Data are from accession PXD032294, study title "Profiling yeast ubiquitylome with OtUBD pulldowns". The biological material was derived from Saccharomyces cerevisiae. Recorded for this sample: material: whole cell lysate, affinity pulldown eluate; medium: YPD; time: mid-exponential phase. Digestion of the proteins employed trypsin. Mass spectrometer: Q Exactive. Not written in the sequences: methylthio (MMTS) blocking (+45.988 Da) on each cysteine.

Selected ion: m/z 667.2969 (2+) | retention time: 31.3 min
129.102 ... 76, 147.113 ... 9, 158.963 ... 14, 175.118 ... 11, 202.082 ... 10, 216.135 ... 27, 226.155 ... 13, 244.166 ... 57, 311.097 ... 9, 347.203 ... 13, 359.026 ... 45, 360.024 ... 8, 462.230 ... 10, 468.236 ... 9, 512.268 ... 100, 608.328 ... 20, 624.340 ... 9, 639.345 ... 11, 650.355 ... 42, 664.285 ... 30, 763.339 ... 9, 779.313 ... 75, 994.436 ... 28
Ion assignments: y1 = 175.118; y3 = 347.203; y4 = 462.230; y6 = 664.285; y7 = 779.313; y9 = 994.436
Call: [Gln->pyro-Glu]-QEVSKDSDDTAR, 99%
Elemental formula: C52H84N16O25
Precursor error: -0.1 ppm
Cleavages seen: 6 of 11
Measured neutral mass: 1332.579 Da